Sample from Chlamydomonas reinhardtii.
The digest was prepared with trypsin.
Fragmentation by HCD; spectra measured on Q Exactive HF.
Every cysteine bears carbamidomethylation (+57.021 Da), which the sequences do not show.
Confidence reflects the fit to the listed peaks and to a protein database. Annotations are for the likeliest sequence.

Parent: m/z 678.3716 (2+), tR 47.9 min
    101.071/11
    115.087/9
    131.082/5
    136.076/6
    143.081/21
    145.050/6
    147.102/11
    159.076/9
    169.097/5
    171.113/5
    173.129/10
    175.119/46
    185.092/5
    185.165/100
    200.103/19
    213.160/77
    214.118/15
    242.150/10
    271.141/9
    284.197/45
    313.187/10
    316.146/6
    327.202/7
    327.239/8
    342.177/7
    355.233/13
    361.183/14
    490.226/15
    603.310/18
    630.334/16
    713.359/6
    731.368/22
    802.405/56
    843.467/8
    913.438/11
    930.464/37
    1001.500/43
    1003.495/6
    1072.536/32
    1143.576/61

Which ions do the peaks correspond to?
immonium Q: 101.071
AA-CO internal: 115.087
AA internal: 143.081
VA internal: 171.113
y1+: 175.119
a2+: 185.165
AQ internal: 200.103
b2+: 213.160
AAA internal: 214.118
QL internal: 242.150
AAQ internal: 271.141
b3+: 284.197
AQL internal: 313.187
a4+: 327.239
AAAQ internal: 342.177
b4+: 355.233
y3+: 361.183
y4+: 490.226
y5+: 603.310
y6-H2O+: 713.359
y6+: 731.368
y7+: 802.405
y8-NH3+: 913.438
y8+: 930.464
y9+: 1001.500
y10+: 1072.536
y11+: 1143.576

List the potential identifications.
LVAAAQAQLEADR
Confidence: high, 99%

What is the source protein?
Uncharacterized protein (CHLRE_02g145850v5, A8J0X0), residues 234 to 246.